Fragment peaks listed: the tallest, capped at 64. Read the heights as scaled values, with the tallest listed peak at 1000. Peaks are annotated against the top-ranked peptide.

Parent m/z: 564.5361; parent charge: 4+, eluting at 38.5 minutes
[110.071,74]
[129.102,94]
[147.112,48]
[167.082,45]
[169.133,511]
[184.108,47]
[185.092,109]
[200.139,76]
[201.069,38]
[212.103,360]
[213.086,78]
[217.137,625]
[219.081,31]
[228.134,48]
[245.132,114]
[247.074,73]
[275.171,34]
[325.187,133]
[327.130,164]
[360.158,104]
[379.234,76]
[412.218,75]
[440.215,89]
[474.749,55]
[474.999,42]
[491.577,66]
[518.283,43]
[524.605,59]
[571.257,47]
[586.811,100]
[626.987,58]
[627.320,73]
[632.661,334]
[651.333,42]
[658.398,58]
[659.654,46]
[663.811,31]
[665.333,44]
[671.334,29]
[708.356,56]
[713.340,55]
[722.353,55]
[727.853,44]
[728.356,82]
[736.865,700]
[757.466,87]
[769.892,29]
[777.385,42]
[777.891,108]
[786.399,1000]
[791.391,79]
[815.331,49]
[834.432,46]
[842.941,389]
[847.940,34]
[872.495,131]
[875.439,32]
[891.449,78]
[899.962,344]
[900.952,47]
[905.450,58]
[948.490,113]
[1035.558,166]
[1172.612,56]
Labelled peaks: y1 +K (147.112); y2 +Q (275.171); y6 (658.398); y7 +V (757.466); y7^2+ (379.234); y8 +D (872.495); y9 +Y (1035.558); y9^2+ (518.283); y10 +H (1172.612); y10^2+ (586.811); y11^2+ +E (651.333); y12^2+ +N (708.356); y13^2+ +G (736.865); y13^3+ (491.577); y14^2+ +V (786.399); y14^3+ (524.605); y15^2+ +I (842.941); y16^2+ +N (899.962); y17^2+ +P (948.490); y17^3+ (632.661); y17^4+ (474.749); b2 +IM (245.132); b3 +D (360.158); b5 +PN (571.257); y1-18 (129.102); y13-18^2+ (727.853); y13-17^2+ (728.356); y14-17^2+ (777.891); y15-17^2+ (834.432); y16-17^2+ (891.449); a2 (217.137); internal PN-28 (184.108); internal DP-28 (185.092); internal NI-28 (200.139); internal PN (212.103); internal DP (213.086); internal MD-28 (219.081); internal NI (228.134); internal MD (247.074); internal PNI (325.187); internal DPN (327.130); internal DPNI (440.215); Imm-H (110.071); y17^4+ isotope (474.999)
Proposed peptide: IMDPNIVGNEHYDVARGVQK (prob. 99%)
Modifications: none | Formula: C97H155N29O31S | Error: -0.5 ppm | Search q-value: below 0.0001 | Taxon: Mus musculus | Precursor neutral mass: 2254.115 Da | Residues the ladder does not order: I1-M2, A15-V18

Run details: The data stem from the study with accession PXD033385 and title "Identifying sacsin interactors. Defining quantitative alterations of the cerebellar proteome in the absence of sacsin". Species in the dataset: Homo sapiens and Mus musculus. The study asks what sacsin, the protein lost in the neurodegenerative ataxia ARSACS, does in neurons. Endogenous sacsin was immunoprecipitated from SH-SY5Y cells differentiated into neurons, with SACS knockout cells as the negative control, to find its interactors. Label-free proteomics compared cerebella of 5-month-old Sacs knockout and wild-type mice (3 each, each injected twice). The sample: strain: C57BL/6; material: cerebellum; genotype: Sacs knockout; extract: whole tissue lysate (8 M urea); method: Orbitrap Exploris 480. Digested with trypsin. The peptide ions were fragmented by HCD.